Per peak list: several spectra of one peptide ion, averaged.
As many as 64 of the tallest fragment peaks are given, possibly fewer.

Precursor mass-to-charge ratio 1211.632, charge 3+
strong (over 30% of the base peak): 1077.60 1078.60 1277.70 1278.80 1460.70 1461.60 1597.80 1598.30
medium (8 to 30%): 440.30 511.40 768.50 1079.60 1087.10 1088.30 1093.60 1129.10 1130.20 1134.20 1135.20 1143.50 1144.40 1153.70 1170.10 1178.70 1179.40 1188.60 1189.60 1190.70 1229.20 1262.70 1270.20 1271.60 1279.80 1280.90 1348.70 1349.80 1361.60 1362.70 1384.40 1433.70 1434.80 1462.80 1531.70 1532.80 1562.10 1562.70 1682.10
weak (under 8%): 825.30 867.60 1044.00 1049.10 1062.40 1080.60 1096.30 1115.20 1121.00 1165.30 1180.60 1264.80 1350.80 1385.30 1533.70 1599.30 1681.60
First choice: VRYEQSVAEEAVVAPVVEETVAAEPIVQEAPAPR, 90%
Molecular formula: C160H258N42O54
Calculated monoisotopic mass: 3631.8734 Da
Backbone bonds with an ion: 14 of 33
Source protein: Ribonuclease E (rne, P21513)
Protein positions: 729-762
Species: Escherichia coli
What each peak is: 440.30 y4; 511.40 y5; 768.50 y7; 867.60 y8; 1062.40 b9; 1077.60 y10; 1078.60 y10 iso1; 1087.10 y21^2; 1093.60 b20^2; 1134.20 b21-H2O^2; 1143.50 b21^2; 1178.70 b22^2 or y33^3; 1188.60 y11-H2O; 1262.70 b11; 1277.70 y12; 1278.80 b24^2; 1348.70 y13; 1349.80 y13 iso1; 1361.60 b12; 1362.70 b12 iso1; 1433.70 b27^2; 1460.70 b13; 1461.60 b13 iso1; 1531.70 b14; 1532.80 b14 iso1; 1562.10 b29^2; 1597.80 b30^2; 1681.60 b32^2

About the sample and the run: The sample is from Escherichia coli. The spectra were recorded with CID fragmentation. The fragment scans are low resolution (about ±0.5 m/z).